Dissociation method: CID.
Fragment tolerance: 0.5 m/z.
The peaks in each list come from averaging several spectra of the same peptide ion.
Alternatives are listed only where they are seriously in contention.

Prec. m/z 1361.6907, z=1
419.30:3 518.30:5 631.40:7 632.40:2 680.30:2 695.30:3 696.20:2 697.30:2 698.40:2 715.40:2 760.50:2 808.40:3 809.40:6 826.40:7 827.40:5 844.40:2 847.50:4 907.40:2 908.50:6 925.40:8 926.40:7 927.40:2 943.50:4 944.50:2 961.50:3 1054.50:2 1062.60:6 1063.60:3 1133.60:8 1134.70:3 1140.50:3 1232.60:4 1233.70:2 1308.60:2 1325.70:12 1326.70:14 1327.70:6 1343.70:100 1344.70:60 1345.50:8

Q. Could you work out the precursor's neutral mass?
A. It is 1360.683 Da, since (m/z − 1.00728) × 1 gives that value.

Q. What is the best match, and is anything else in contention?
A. EVATNSELVQSGK - 0.99

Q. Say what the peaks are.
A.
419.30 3 ?
518.30 5 ?
631.40 7 y6
632.40 2 y6 13C
680.30 2 ?
695.30 3 ?
696.20 2 ?
697.30 2 ?
698.40 2 ?
715.40 2 ?
760.50 2 ?
808.40 3 ?
809.40 6 ?
826.40 7 b8-18
827.40 5 ?
844.40 2 ?
847.50 4 y8
907.40 2 ?
908.50 6 ?
925.40 8 b9-18
926.40 7 ?
927.40 2 ?
943.50 4 ?
944.50 2 ?
961.50 3 y9
1054.50 2 ?
1062.60 6 y10
1063.60 3 y10 13C
1133.60 8 y11
1134.70 3 y11 13C
1140.50 3 ?
1232.60 4 ?
1233.70 2 ?
1308.60 2 ?
1325.70 12 ?
1326.70 14 ?
1327.70 6 ?
1343.70 100 precursor-18
1344.70 60 ?
1345.50 8 ?

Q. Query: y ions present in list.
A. y6, y8, y9, y10 and y11.

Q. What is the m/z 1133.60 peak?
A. m/z 1133.60 corresponds to y11, i.e. the last 11 residues (ATNSELVQSGK), charge 1+.

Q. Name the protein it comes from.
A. Keratin, type I cytoskeletal 14 (Krt14, Q6IFV1), residues 323 to 335; number of other genes with the same peptide: 1.

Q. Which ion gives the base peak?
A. The identity of the m/z 1343.70 peak is precursor-18: the whole peptide after loss of water.